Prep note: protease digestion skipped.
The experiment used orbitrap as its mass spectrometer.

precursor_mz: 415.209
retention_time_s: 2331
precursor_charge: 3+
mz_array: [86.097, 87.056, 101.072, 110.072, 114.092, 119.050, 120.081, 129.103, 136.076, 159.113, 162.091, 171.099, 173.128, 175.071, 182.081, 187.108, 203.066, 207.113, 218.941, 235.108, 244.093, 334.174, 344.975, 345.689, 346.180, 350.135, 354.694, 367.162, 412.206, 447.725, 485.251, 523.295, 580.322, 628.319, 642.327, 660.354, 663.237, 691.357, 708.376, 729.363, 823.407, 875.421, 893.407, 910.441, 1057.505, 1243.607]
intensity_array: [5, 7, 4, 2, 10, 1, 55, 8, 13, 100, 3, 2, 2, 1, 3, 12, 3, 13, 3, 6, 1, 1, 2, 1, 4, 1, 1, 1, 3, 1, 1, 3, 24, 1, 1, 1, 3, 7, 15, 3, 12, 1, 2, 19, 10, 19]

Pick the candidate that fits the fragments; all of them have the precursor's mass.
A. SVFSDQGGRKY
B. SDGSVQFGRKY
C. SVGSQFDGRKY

Option A. Matched b and y ions: 11 for A, 3 for B and 4 for C.

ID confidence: 99%
Matched peaks:
* 101.072 = imm. Q
* 120.081 = imm. F
* 136.076 = imm. Y
* 159.113 = a_2
* 175.071 = int. SD-CO
* 182.081 = y_1
* 187.108 = b_2
* 203.066 = int. SD
* 207.113 = int. FS-CO
* 235.108 = int. FS
* 244.093 = int. DQ
* 334.174 = b_3
* 346.180 = y_6-NH3²⁺
* 350.135 = int. FSD
* 354.694 = y_6²⁺
* 412.206 = y_7²⁺
* 523.295 = y_4
* 580.322 = y_5
* 691.357 = y_6-NH3
* 708.376 = y_6
* 823.407 = y_7
* 893.407 = y_8-NH3
* 910.441 = y_8
* 1057.505 = y_9
* 1243.607 = parent